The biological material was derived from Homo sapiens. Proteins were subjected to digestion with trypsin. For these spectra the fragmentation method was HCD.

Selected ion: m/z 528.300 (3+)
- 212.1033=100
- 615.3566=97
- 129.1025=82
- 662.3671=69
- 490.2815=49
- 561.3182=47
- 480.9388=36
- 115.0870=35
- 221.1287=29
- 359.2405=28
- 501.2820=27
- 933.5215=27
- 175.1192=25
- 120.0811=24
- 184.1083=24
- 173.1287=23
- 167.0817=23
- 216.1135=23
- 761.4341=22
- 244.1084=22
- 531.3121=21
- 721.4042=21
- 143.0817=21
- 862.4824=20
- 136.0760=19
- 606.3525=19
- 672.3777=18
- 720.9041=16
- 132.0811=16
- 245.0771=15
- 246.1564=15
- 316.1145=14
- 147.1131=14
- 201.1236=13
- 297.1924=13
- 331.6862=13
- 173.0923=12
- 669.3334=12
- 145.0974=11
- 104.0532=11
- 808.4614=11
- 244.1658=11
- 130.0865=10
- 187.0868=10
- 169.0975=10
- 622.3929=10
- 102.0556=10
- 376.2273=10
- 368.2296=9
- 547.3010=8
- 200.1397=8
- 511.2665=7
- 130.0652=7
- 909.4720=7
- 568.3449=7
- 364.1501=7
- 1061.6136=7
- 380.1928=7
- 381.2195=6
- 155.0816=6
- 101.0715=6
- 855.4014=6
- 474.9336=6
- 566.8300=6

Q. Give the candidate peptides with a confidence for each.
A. AAPNPAKATVTAMIAR
Est. probability: 90%

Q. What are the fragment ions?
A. 175.1192 = y(1); 246.1564 = y(2); 359.2405 = y(3); 490.2815 = y(4); 561.3182 = y(5); 662.3671 = y(6); 331.6862 = y(6)++; 761.4341 = y(7); 381.2195 = y(7)++; 862.4824 = y(8); 933.5215 = y(9); 1061.6136 = y(10); 531.3121 = y(10)++; 566.8300 = y(11)++; 615.3566 = y(12)++; 672.3777 = y(13)++; 720.9041 = y(14)++; 480.9388 = y(14)+++; 143.0817 = b(2); 721.4042 = b(8); 547.3010 = b(12)++; 606.3525 = y(12)-H2O++; 115.0870 = a(2); 145.0974 = AT-CO internal; 155.0816 = AT-H2O internal; 169.0975 = AP internal; 173.0923 = AT internal; 173.1287 = TV-CO internal; 184.1083 = PN-CO internal; 200.1397 = AK internal; 201.1236 = TV internal; 212.1033 = PN internal; 297.1924 = PAK internal; 368.2296 = PAKA internal; 380.1928 = APNP internal; 568.3449 = PAKATV internal; 104.0532 = imm(M)